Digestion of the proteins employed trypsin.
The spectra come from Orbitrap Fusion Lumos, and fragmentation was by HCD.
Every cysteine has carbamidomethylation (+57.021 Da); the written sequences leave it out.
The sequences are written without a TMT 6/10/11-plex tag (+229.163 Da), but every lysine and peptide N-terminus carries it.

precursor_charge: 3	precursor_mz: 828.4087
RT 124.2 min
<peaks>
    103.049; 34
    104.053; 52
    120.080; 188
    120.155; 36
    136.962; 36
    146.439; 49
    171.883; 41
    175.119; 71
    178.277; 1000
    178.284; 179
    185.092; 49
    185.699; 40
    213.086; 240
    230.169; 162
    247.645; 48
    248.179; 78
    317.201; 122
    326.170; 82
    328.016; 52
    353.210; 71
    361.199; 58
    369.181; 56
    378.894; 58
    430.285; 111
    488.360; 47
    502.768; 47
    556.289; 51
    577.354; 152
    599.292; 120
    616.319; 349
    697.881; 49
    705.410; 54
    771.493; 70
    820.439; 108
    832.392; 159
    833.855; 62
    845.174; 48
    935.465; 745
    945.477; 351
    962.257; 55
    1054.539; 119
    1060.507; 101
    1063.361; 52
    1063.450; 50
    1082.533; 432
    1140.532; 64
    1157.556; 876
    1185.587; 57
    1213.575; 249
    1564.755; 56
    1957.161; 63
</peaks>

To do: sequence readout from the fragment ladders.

The neutral mass is 2482.204 Da for the 3+ precursor at m/z 828.4087.

y series, read from the C-terminus, starting from water plus a proton (19.018):
y1 175.119: +156.101 = R
y2 361.199: +186.080 = W
y ion 616.319: +255.120 = unidentified residues
y ion 832.392: +216.073 = a gap that could be D + T, or E + S
y ion 945.477: +113.085 = L/I
y ion 1060.507: +115.030 = D
y ion 1157.556: +97.049 = P
Between the last y ion and the whole peptide (MH+): 1325.66 = unidentified residues

In the b series, reading runs from the N-terminus and begins at a proton (1.007):
b1 317.201: +316.194 = S with the terminal +229.16
b2 430.285: +113.084 = L/I
b3 577.354: +147.069 = F
b4 705.410: +128.056 = Q
b5 820.439: +115.029 = D
b6 935.465: +115.026 = D
b7 1082.533: +147.068 = F
b8 1213.575: +131.042 = M

Joining the ladders at b 1213.575 and y 1157.556: 113.09 = L/I

Sequence with mass gaps: SLFQDDFMLPDL[216.073 Da][255.120 Da]WR. L = Leu or Ile.

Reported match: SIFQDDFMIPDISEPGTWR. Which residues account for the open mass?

216.073: SE, 216.075 by calculation
255.120: PGT, 255.122 by calculation
Whole peptide: calculated 2482.204 Da, measured 2482.204.

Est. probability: 0.99
Fragment assignments: 175.119 = y1; 361.199 = y2; 616.319 = y5; 832.392 = y7; 945.477 = y8; 1060.507 = y9; 1157.556 = y10; 317.201 = b1; 430.285 = b2; 577.354 = b3; 705.410 = b4; 820.439 = b5; 935.465 = b6; 1082.533 = b7; 1213.575 = b8; 599.292 = y5-NH3; 1140.532 = y10-NH3; 1054.539 = a7; 1185.587 = a8; 185.092 = int(PD-CO); 213.086 = int(PD); 326.170 = int(IPD); 104.053 = imm. M; 120.080 = imm. F; 230.169 = tag ion